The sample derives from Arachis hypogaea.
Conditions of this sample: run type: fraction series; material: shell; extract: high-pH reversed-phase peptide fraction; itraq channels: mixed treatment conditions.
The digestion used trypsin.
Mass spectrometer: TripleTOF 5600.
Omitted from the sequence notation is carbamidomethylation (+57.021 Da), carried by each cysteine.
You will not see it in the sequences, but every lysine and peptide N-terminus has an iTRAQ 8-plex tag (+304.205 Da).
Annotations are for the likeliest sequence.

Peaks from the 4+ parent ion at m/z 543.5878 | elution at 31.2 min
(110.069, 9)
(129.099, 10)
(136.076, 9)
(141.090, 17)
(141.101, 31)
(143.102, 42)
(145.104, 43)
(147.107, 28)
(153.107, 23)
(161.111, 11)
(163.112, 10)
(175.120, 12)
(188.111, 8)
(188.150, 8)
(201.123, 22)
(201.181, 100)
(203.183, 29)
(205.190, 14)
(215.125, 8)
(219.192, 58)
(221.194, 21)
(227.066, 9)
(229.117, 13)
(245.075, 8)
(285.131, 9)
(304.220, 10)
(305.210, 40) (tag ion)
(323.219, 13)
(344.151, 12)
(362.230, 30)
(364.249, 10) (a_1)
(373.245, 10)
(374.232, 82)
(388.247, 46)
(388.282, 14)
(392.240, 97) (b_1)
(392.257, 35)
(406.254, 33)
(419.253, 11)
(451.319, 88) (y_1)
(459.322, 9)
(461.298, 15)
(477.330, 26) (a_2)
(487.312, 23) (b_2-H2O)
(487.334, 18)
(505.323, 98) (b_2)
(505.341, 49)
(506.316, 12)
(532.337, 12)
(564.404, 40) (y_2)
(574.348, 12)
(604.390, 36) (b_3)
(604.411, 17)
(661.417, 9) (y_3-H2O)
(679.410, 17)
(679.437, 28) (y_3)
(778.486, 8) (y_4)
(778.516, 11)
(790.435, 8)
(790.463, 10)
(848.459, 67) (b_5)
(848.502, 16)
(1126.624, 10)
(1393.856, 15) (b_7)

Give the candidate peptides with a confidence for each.
SIVEDLKVDLK
How sure: high
Close rivals: none

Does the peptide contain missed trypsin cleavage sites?
Cleavage was missed after K7, for a total of 1.